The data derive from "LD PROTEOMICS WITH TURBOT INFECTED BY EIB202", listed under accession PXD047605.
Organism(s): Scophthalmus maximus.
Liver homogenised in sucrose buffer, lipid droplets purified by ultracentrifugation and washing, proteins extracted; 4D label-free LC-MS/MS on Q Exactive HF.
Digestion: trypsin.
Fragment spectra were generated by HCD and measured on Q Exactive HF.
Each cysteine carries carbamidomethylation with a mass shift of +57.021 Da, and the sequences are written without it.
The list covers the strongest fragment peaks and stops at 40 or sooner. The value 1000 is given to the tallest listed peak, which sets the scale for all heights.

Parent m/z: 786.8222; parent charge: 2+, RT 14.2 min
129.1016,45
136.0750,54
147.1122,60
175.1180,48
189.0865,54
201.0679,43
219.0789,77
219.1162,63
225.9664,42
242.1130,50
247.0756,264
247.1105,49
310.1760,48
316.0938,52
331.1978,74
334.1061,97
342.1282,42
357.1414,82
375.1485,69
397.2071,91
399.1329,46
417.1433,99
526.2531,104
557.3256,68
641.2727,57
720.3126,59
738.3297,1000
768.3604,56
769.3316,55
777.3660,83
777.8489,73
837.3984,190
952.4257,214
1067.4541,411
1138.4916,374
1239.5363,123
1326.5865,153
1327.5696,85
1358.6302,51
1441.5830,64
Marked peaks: 147.1122 y1+ +K, 310.1760 y2+ +Y, 397.2071 y3+ +S, 526.2531 y4+ +E, 641.2727 y5+ +D, 738.3297 y6+ +P, 837.3984 y7+ +V, 952.4257 y8+ +D, 1067.4541 y9+ +N(deam), 1138.4916 y10+ +A, 1239.5363 y11+ +T, 1441.5830 y13+ +DS, 247.0756 b2+ +MD, 334.1061 b3+ +S, 129.1016 y1-H2O+, 720.3126 y6-H2O+, 316.0938 b3-H2O+, 417.1433 b4-H2O+, 219.0789 a2+, 189.0865 ST internal, 342.1282 PDE internal, 375.1485 DSTA internal, 136.0750 immonium Y
Putative peptide: MDSTAN(deam)DVPDESYK (very high)
Chemical formula: C64H97N15O29S
Share of listed intensity explained: 77%
Cleavages seen: 13 of 13
Neutral mass: 1571.630 Da
Residues the ladder does not order: none